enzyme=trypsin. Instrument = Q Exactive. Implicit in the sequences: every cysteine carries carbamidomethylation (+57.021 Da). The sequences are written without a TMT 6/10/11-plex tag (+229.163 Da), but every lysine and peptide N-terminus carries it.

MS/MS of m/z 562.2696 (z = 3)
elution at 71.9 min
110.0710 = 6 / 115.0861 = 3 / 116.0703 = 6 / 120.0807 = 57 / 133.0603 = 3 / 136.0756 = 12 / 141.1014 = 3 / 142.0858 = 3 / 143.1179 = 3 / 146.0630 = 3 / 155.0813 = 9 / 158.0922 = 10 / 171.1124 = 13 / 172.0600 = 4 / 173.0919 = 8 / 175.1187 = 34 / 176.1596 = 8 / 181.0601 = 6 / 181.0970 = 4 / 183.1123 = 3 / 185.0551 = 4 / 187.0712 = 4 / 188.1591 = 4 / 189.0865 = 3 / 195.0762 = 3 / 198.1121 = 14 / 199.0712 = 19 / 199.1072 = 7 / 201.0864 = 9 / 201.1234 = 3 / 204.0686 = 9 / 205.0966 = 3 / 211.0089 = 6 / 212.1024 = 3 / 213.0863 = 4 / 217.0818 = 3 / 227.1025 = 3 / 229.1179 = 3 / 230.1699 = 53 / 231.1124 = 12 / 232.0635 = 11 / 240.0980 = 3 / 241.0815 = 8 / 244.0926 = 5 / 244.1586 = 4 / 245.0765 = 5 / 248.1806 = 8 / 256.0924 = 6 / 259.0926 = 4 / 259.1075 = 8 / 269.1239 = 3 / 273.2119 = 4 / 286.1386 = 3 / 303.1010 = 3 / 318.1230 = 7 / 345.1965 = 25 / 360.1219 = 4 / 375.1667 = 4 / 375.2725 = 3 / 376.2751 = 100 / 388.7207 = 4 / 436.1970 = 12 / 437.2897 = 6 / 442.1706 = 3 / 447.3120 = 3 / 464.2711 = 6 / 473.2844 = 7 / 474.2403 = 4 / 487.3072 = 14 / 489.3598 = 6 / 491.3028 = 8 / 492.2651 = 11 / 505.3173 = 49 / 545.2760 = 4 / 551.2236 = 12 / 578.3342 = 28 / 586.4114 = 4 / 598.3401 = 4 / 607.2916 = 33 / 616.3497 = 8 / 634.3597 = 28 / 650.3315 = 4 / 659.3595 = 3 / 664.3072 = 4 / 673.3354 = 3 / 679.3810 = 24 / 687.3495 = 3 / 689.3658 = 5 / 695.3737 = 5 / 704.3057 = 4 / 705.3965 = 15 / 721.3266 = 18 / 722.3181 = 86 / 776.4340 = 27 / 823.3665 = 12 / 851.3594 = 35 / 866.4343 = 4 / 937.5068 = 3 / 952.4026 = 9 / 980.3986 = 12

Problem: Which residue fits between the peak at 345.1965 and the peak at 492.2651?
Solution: Observed 147.0686, residue mass 147.0684, matched to phenylalanine (F).

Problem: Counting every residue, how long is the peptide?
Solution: Number of residues: 10.

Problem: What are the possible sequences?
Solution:
#1 DFDDEEAEEK	0.99

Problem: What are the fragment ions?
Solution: y1 376.2751; y2 505.3173; y3 634.3597; y4 705.3965; b1 345.1965; b2 492.2651; b3 607.2916; b4 722.3181; b5 851.3594; b6 980.3986; y2-H2O 487.3072; y2-H2O++ 244.1586; y3-H2O 616.3497; b4-H2O 704.3057; a2 464.2711; a5 823.3665; a6 952.4026; int. EA-CO 173.0919; int. EA 201.0864; int. DE-CO 217.0818; int. EE-H2O 241.0815; int. DE 245.0765; int. EE 259.0926; F immonium 120.0807; tag ion 230.1699

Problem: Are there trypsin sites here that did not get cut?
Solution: No, none.

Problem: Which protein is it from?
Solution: Nucleophosmin (NPM1, P06748), residues 180 to 189.

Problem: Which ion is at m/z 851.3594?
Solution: The ion b5 accounts for m/z 851.3594: the first 5 residues (DFDDE), charge 1+.